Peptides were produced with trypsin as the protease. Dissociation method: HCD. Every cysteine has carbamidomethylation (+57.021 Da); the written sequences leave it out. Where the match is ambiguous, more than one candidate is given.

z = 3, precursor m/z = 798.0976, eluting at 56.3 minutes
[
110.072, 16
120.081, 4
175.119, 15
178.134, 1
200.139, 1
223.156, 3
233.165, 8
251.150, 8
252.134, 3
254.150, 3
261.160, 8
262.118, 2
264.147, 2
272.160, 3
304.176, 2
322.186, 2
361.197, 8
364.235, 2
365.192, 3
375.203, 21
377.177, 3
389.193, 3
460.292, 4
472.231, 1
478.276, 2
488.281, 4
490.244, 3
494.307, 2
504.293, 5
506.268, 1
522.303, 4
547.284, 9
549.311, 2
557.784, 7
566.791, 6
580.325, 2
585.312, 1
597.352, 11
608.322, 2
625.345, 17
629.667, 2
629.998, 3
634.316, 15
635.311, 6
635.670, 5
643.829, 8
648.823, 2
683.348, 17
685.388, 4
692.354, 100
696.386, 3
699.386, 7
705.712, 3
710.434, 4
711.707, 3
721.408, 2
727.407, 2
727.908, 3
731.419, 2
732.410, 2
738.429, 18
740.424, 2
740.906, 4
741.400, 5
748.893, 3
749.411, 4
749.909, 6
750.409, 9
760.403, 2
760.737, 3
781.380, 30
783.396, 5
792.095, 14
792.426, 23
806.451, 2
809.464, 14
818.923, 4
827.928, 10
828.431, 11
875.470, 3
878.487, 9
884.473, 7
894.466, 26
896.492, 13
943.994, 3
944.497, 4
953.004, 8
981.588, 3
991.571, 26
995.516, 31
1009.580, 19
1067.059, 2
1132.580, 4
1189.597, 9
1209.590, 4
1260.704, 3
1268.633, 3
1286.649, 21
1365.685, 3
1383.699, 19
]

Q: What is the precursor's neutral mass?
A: 2391.271 Da [(m/z − 1.00728) × 3].

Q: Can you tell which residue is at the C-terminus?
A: That is arginine (R).

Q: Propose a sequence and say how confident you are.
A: LFNLHLASLPPGHTLFSGISDR
ID confidence: almost certain

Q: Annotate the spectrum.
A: 110.072: immonium H | 120.081: immonium F | 175.119: y1 | 223.156: int. LH-CO | 233.165: a2 | 251.150: int. LH | 252.134: int. PPG | 254.150: int. LAS-H2O | 261.160: b2 | 262.118: int. FN | 272.160: int. LAS | 322.186: int. HLA | 364.235: int. LHL | 365.192: int. NLH | 375.203: b3 | 377.177: y3 | 389.193: int. PPGH | 460.292: a4 | 478.276: int. NLHL | 488.281: b4 | 490.244: int. PPGHT | 547.284: y5 | 557.784: y10-H2O++ | 566.791: y10++ | 597.352: a5 | 608.322: b5-NH3 | 625.345: b5 | 634.316: y6 | 635.311: y12-NH3++ | 643.829: y12++ | 683.348: y13-H2O++ | 692.354: y13++ | 699.386: b13++ | 710.434: a6 | 721.408: b6-NH3 | 738.429: b6 | 740.906: b14-H2O++ | 741.400: b14-NH3++ | 748.893: y14++ | 749.909: b14++ | 750.409: b14++ isotope | 760.403: y21+++ | 760.737: y21+++ isotope | 781.380: y7 | 792.095: parent-H2O+++ | 792.426: parent-H2O+++ isotope | 806.451: b15++ | 809.464: b7 | 818.923: y16-H2O++ | 827.928: y16++ | 828.431: y16++ isotope | 875.470: y17-H2O++ | 878.487: b8-H2O | 884.473: y17++ | 894.466: y8 | 896.492: b8 | 943.994: y18-H2O++ | 944.497: y18-NH3++ | 953.004: y18++ | 981.588: a9 | 991.571: b9-H2O | 995.516: y9 | 1009.580: b9 | 1132.580: y10 | 1189.597: y11 | 1260.704: b12 | 1268.633: y12-H2O | 1286.649: y12 | 1365.685: y13-H2O | 1383.699: y13